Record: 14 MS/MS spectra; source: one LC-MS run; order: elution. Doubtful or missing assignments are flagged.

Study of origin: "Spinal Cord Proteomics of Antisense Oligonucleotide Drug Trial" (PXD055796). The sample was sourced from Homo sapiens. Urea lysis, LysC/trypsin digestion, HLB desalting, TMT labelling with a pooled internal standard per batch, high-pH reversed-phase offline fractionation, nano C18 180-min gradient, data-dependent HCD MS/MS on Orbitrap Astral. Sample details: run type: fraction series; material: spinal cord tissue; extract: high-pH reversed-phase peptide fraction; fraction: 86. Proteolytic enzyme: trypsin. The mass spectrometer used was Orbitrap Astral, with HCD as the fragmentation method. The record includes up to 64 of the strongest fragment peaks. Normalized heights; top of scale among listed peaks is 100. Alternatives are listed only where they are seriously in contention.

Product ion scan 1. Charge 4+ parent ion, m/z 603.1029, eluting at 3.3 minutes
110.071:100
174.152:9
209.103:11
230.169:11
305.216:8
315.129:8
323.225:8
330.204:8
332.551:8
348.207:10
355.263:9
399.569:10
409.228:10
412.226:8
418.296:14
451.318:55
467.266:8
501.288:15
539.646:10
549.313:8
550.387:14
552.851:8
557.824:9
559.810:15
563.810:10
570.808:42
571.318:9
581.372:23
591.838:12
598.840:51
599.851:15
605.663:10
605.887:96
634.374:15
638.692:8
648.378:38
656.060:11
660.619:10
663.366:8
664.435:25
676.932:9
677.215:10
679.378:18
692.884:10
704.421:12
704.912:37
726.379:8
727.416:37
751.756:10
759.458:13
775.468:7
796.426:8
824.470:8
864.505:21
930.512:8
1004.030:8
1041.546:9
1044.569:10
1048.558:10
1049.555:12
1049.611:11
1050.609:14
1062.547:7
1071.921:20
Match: [TMTpro]-K[TMTpro]TQN[Deamidated]DVLHAENVK[TMTpro]
Confidence in the match: 80%
Not ruled out: [TMTpro]-K[TMTpro]TQ[Deamidated]NDVLHAENVK[TMTpro], probability 15%
Protein match: Radixin (RDX, P35241); Taxon: Homo sapiens
Assignments (best match): {"H immonium": 110.071, "y1": 451.318, "b5++": 598.840, "b6++": 648.378, "b7++": 704.912, "y3": 664.435, "y5": 864.505, "y6++": 501.288, "y2": 550.387, "b9+++": 539.646, "y7++": 557.824, "b11++": 930.512, "tag ion": 305.216, "y7-NH3++": 549.313, "AEN internal": 315.129, "y4-H2O": 775.468}

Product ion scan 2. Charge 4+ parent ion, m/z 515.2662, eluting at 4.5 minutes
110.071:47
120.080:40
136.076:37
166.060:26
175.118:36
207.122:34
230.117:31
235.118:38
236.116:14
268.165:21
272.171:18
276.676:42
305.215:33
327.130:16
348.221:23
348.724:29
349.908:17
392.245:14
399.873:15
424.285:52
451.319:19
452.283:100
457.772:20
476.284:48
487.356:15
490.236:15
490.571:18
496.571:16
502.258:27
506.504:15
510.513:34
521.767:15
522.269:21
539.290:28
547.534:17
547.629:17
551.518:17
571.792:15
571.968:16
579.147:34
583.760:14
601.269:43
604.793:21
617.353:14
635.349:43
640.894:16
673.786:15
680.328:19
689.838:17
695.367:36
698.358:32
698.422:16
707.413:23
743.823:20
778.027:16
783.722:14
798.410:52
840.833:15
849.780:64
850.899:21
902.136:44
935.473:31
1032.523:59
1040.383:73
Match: [TMTpro]-FTQDTQPHYIYSPR as its M+1 isotope
Confidence in the match: 99%
Theoretical neutral mass: 2056.0339 Da; Protein match: Cytoplasmic dynein 1 heavy chain 1 (DYNC1H1, Q14204); Taxon: Homo sapiens; Order taken from the database: T2-Q6, Y11-S12
Assignments: {"b1": 452.283, "y8": 1032.523, "a1": 424.285, "y6": 798.410, "H immonium": 110.071, "y5": 635.349, "F immonium": 120.080, "Y immonium": 136.076, "y1": 175.118, "precursor-H2O++++": 510.513, "tag ion": 305.215, "y7": 935.473, "y4": 522.269, "y2": 272.171, "y9-H2O++": 571.792}

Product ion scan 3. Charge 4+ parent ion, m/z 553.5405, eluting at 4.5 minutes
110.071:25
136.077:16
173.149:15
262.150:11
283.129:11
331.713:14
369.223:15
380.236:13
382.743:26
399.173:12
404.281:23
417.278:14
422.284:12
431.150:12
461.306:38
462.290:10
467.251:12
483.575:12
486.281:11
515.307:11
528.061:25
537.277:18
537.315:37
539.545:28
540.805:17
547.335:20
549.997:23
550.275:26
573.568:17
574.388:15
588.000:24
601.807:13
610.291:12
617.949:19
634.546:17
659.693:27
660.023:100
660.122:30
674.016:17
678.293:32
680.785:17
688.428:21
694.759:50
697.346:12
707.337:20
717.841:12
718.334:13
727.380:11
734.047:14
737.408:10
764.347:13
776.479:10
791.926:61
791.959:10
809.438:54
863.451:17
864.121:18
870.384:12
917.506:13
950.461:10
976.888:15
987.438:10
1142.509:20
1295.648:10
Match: [TMTpro]-VGLNAQ[Deamidated]AAC[Carbamidomethyl]APRC[Carbamidomethyl]PAPPR
Confidence in the match: 70%
Assignments: {"b2": 461.306, "y5": 537.315, "b1": 404.281, "b4": 688.428, "b3": 574.388, "y3": 369.223, "y13-NH3++": 718.334, "y6": 697.346}

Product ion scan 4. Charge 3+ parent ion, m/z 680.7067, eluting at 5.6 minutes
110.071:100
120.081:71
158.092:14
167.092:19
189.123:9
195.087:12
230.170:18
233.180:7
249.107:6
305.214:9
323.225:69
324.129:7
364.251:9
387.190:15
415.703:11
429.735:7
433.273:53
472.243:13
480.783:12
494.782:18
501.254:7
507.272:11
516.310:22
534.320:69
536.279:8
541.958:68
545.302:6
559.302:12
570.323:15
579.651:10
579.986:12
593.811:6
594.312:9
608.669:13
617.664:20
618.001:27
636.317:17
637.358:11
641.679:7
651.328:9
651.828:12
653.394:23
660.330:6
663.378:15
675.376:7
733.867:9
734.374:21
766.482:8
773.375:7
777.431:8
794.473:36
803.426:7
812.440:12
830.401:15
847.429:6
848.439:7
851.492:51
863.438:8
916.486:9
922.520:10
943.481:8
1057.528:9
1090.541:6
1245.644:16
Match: unknown

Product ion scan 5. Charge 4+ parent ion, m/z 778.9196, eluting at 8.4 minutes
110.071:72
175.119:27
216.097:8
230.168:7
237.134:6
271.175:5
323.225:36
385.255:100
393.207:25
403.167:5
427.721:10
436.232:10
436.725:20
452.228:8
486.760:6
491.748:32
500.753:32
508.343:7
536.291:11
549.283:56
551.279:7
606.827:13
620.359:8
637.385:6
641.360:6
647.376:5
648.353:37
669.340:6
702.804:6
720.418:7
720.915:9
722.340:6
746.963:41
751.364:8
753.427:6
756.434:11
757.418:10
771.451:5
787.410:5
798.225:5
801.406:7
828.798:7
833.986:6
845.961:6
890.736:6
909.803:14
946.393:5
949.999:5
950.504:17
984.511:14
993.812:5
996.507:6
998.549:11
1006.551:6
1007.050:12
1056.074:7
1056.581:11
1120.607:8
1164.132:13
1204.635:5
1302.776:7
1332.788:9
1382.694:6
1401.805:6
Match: no peptide assigned

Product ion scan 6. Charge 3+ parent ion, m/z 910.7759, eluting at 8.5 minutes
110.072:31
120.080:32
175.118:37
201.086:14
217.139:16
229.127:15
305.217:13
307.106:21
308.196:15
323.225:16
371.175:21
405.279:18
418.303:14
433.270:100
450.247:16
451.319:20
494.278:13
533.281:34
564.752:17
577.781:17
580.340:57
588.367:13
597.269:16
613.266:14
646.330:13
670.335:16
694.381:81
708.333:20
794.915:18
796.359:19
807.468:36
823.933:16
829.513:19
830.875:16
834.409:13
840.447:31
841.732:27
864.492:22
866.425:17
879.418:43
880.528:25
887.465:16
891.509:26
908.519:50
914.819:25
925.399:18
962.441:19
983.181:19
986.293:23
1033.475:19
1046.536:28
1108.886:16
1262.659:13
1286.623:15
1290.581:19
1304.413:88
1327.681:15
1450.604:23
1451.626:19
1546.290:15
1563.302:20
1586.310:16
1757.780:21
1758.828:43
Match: [TMTpro]-QFNLTPPIC[Carbamidomethyl]EQAEYHM[Oxidation]FQR as its M+1 isotope
Confidence in the match: 80%
Assignments: {"b1": 433.270, "b3": 694.381, "b2": 580.340, "b5": 908.519, "y1": 175.118, "b4": 807.468, "y4-CH4SO": 533.281, "F immonium": 120.080, "H immonium": 110.072, "y11-CH4SO": 1450.604, "PIC[Carbamidomethyl] internal": 371.175, "y10-CH4SO": 1290.581, "y7-CH4SO": 962.441, "y8-CH4SO": 1033.475, "a1": 405.279, "y5-CH4SO": 670.335, "y3": 450.247, "PPIC[Carbamidomethyl]E internal": 597.269, "PPI internal": 308.196, "y9++": 613.266}

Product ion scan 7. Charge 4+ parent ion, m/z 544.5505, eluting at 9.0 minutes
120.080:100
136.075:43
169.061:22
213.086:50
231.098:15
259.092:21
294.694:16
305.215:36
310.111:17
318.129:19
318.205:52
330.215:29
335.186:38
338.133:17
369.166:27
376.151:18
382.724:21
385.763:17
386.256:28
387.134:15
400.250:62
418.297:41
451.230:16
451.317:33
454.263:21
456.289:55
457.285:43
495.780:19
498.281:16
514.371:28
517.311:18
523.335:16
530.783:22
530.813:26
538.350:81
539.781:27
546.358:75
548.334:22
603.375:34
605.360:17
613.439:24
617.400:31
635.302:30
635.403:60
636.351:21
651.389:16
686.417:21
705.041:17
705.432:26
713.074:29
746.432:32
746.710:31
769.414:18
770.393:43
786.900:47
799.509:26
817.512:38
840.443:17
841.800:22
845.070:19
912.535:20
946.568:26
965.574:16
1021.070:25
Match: [TMTpro]-LQGTLFSTEEEPSK[TMTpro] as its M+1 isotope
Confidence in the match: 99%
Theoretical neutral mass: 2173.1764 Da; Protein match: Carbonic anhydrase 14 (CA14, Q9ULX7); Taxon: Homo sapiens; Order taken from the database: T4-L5, F6-E10
Assignments: {"F immonium": 120.080, "y2": 538.350, "b2": 546.358, "y3": 635.403, "y3++": 318.205, "b1": 418.297, "b5": 817.512, "tag ion": 305.215, "b3": 603.375, "y1": 451.317, "y4-H2O": 746.432, "y3-H2O": 617.400, "b6-H2O": 946.568, "y4++": 382.724, "b4-H2O": 686.417, "STE internal": 318.129}

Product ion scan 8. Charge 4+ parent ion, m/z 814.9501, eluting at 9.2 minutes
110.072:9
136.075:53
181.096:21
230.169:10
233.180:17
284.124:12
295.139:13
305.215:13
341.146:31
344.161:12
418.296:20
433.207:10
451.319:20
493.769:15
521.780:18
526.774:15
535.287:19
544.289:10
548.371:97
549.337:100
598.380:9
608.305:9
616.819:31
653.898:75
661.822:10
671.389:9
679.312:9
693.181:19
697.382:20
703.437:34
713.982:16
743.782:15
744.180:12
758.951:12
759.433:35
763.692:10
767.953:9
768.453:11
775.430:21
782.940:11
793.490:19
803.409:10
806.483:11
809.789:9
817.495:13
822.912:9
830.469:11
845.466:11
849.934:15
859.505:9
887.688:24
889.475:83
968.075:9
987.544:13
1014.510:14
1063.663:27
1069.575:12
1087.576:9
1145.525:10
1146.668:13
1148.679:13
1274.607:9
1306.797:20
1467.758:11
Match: [TMTpro]-LMPENPTYAETAVEVPNK[TMTpro]DPK[TMTpro] as its M+1 isotope
Confidence in the match: 99%
Theoretical neutral mass: 3254.7679 Da; Protein match: E3 ubiquitin-protein ligase listerin (LTN1, O94822); Taxon: Homo sapiens; Order taken from the database: P3-E4, P6-T7, Y8-A12, P16-D19
Assignments: {"b2": 549.337, "y2": 548.371, "b5": 889.475, "y6++": 653.898, "Y immonium": 136.075, "y8-NH3++": 759.433, "y7++": 703.437, "PEN internal": 341.146, "b4": 775.430, "y1": 451.319, "y6": 1306.797, "b1": 418.296, "tag ion": 305.215, "y9++": 817.495, "b7-H2O": 1069.575, "y8-H2O++": 758.951, "y8++ M+1": 768.453, "PTYA internal": 433.207, "y8++": 767.953, "b7": 1087.576}

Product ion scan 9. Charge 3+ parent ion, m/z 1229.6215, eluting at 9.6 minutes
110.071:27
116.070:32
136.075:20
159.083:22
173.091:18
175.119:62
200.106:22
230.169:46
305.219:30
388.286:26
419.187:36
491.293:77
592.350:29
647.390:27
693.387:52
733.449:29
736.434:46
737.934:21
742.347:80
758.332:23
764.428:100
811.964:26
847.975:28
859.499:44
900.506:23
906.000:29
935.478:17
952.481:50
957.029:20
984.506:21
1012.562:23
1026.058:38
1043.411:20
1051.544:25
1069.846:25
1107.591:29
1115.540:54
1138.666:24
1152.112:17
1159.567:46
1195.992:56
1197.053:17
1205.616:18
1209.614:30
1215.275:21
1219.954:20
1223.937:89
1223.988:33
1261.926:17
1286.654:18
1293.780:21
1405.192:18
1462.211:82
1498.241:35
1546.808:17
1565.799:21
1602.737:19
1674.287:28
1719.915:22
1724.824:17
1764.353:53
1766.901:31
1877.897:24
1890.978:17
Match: [TMTpro]-WTTAPK[TMTpro]PTMADELYNQDYPIHSVEDR as its M+1 isotope
Confidence in the match: 95%
Theoretical neutral mass: 3684.8379 Da; Protein match: Glycine amidinotransferase, mitochondrial (GATM, P50440); Taxon: Homo sapiens; Order taken from the database: P5-K6, P7-M9, A10-L13, N15-D17, P19-I20, H21-V23, E24-D25
Assignments: {"b4": 764.428, "y6": 742.347, "b1": 491.293, "y1": 175.119, "y9": 1115.540, "b3": 693.387, "y8": 952.481, "a4": 736.434, "PK[TMTpro]PTM internal": 859.499, "b13++": 1026.058, "y3": 419.187, "b14++": 1107.591, "H immonium": 110.071, "b6++": 647.390, "b9++": 811.964, "b8-NH3++": 737.934, "b6": 1293.780, "Y immonium": 136.075, "y20++": 1197.053}

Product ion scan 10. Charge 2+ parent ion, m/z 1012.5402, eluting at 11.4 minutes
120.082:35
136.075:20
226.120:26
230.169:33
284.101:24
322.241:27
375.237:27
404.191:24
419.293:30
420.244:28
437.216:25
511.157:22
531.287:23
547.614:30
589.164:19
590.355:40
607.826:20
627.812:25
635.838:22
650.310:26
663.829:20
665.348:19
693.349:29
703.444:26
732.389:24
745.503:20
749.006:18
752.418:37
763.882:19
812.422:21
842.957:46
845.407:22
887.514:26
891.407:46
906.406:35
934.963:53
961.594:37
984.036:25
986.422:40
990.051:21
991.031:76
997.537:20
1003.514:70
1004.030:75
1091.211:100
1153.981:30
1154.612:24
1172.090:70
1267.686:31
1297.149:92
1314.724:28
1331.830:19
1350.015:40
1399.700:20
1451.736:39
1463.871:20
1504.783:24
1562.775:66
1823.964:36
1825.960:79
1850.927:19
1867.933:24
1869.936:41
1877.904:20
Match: [TMTpro]-R[Deamidated]QLQSLTC[Carbamidomethyl]DLESLR
Confidence in the match: 40%
Assignments: {"precursor-NH3++": 1004.030, "y13": 1562.775, "b2": 590.355, "y3": 375.237, "b3": 703.444, "y6": 732.389}

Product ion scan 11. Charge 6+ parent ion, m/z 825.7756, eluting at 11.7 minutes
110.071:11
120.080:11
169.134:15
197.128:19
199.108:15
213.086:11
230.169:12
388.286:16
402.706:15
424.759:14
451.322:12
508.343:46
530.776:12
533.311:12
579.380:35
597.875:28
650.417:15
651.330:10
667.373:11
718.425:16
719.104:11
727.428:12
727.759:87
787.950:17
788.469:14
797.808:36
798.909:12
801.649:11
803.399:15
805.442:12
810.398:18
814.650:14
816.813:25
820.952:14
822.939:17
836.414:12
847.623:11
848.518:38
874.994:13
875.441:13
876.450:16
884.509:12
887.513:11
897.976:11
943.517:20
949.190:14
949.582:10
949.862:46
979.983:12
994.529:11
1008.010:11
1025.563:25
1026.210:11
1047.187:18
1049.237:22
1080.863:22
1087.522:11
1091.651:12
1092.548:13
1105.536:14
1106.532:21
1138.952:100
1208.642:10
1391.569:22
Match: [TMTpro]-K[TMTpro]EGITGPPADSSK[TMTpro]PIGPDDAIDALSSDFTC[Carbamidomethyl]GSPTAAGK[TMTpro] as its M+2 isotope
Confidence in the match: 90%
Theoretical neutral mass: 4946.5965 Da; Protein match: Calpastatin (CAST, P20810); Taxon: Homo sapiens; Order taken from the database: K1-G6, P7-D10, P14-I15, P17-D18, D19-D22, L24-S32, P33-T34
Assignments: {"b13+++": 727.759, "y2": 508.343, "y6": 848.518, "b15+++": 797.808, "y3": 579.380, "b6++": 597.875, "b22+++": 1025.563, "b16+++": 816.813, "b23+++": 1049.237, "b10++": 787.950, "y4": 650.417, "y6++": 424.759, "b12++": 874.994, "y14-H2O++": 836.414, "y1": 451.322, "F immonium": 120.080, "b18+++": 887.513}

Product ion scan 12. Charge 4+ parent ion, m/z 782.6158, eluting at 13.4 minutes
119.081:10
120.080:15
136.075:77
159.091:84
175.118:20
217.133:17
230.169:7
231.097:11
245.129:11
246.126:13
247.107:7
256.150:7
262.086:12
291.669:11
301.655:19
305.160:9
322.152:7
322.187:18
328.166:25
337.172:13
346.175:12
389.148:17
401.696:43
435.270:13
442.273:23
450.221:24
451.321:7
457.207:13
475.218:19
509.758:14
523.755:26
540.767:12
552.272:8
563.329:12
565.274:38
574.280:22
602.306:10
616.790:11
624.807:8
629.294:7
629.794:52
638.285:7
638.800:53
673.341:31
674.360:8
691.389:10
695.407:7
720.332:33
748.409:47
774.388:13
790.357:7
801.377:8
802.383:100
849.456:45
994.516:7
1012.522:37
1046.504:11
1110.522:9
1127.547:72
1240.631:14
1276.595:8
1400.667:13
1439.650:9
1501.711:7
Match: [TMTpro]-HC[Carbamidomethyl]AEPFTEYWTC[Carbamidomethyl]IDYTGQQLFR as its M+1 isotope
Confidence in the match: 99%
Theoretical neutral mass: 3125.4336 Da; Protein match: NADH dehydrogenase [ubiquinone] 1 alpha subcomplex subunit 8 (NDUFA8, P51970); Taxon: Homo sapiens; Order taken from the database: none
Assignments: {"b4": 802.383, "W immonium": 159.091, "Y immonium": 136.075, "y9": 1127.547, "b8++": 638.800, "b8-H2O++": 629.794, "y6": 748.409, "y7": 849.456, "b4++": 401.696, "b7-H2O++": 565.274, "y8": 1012.522, "b9++": 720.332, "b3": 673.341, "b6++": 523.755, "b3-H2O++": 328.166, "b5++": 450.221, "b1": 442.273, "b7++": 574.280, "y1": 175.118, "EPFT internal": 475.218, "b2++": 301.655, "y2": 322.187, "C[Carbamidomethyl]ID internal": 389.148, "PF-CO internal": 217.133, "F immonium": 120.080, "y10": 1240.631, "a4": 774.388, "y11": 1400.667, "y3": 435.270, "b3++": 337.172, "TC[Carbamidomethyl] internal": 262.086, "PFT internal": 346.175, "y4": 563.329, "PF internal": 245.129, "TE internal": 231.097, "b6": 1046.504, "y5": 691.389, "b2": 602.306, "y2-NH3": 305.160, "b9": 1439.650, "y9-NH3": 1110.522, "b8": 1276.595, "y5-NH3": 674.360, "y12": 1501.711, "PFTEY internal": 638.285, "y8-H2O": 994.516}

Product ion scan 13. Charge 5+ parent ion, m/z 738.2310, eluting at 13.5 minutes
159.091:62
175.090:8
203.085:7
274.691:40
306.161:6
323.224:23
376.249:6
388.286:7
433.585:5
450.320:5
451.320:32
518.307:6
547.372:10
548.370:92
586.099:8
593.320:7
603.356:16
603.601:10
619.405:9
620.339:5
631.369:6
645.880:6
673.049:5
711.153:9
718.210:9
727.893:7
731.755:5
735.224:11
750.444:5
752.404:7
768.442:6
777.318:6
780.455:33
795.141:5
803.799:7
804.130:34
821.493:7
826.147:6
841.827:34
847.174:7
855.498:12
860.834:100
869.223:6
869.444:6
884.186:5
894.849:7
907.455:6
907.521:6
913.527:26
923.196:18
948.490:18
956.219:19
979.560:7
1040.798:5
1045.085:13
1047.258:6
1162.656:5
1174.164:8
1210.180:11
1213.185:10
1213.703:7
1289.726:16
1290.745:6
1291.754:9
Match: unknown

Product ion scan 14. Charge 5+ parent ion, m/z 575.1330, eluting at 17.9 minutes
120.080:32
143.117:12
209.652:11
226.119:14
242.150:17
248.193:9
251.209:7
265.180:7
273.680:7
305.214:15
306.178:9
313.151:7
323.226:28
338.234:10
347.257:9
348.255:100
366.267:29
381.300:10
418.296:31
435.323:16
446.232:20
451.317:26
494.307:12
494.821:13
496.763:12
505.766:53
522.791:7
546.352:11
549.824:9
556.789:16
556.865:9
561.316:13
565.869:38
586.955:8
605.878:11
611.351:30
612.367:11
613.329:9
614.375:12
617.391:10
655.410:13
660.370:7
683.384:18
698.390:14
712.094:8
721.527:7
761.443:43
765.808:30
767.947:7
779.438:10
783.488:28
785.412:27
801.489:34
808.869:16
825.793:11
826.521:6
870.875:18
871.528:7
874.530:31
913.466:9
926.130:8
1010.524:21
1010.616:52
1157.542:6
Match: [TMTpro]-IQASGILQLFASLLTPQSSC[Carbamidomethyl]K[TMTpro] as its M+1 isotope
Confidence in the match: 99%
Theoretical neutral mass: 2869.6232 Da; Protein match: Rap1 GTPase-GDP dissociation stimulator 1 (RAP1GDS1, P52306); Taxon: Homo sapiens; Order taken from the database: S4-G5, L7-T15
Assignments: {"y6++": 505.766, "b5": 761.443, "F immonium": 120.080, "b6": 874.530, "b1": 418.296, "y2": 611.351, "y4": 785.412, "y1": 451.317, "y6": 1010.524, "tag ion": 305.214, "y6-H2O++": 496.763, "b2": 546.352, "b3": 617.391, "y2++": 306.178, "y5": 913.466, "PQS internal": 313.151, "y9-H2O++": 660.370}